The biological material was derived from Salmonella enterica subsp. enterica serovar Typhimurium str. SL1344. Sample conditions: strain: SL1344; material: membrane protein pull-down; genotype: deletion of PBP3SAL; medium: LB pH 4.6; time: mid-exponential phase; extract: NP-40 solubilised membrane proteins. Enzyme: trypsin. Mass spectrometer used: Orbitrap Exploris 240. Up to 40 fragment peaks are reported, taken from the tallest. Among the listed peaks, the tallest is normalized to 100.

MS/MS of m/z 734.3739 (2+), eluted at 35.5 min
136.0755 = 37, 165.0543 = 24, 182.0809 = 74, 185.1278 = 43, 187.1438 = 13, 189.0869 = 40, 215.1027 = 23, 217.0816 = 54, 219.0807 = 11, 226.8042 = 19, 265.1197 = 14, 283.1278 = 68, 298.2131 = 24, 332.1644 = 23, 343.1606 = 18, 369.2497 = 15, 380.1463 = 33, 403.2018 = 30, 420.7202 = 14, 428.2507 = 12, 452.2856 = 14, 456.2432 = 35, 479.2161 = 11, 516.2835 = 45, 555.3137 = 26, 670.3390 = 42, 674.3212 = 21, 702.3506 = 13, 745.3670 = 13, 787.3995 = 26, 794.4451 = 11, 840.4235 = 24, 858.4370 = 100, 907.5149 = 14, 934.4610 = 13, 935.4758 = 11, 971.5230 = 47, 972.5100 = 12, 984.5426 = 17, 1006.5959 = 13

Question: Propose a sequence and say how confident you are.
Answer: LALAM(+15.99)PSSALVDTY (0.99)

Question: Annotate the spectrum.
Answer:
136.08: imm. Y
182.08: y1
185.13: b2
189.09: int(DT-CO)
215.10: int(VD)
217.08: int(DT)
219.08: int(AM(+15.99))
265.12: y2-H2O
283.13: y2
298.21: b3
332.16: int(LAM(+15.99))
343.16: int(PSSA)
369.25: b4
380.15: y3-H2O
403.20: int(ALAM(+15.99))
452.29: b5-CH4SO
456.24: int(PSSAL)
479.22: y4-H2O
516.28: b5
555.31: int(PSSALV)
787.40: b8
840.42: b9-H2O
858.44: b9
971.52: b10
1006.60: b11-CH4SO

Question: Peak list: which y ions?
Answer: y1 and y2.

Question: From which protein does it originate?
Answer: Peptidoglycan D,D-transpeptidase FtsI (ftsI, A0A718VQD0, Salmonella typhimurium), residues 367 to 380 (not unique: other genes encoding it, 5).

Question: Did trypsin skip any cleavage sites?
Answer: No, none.

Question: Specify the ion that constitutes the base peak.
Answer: The peak at m/z 858.4370 is b9: the first 9 residues (LALAMPSSA), charge 1+.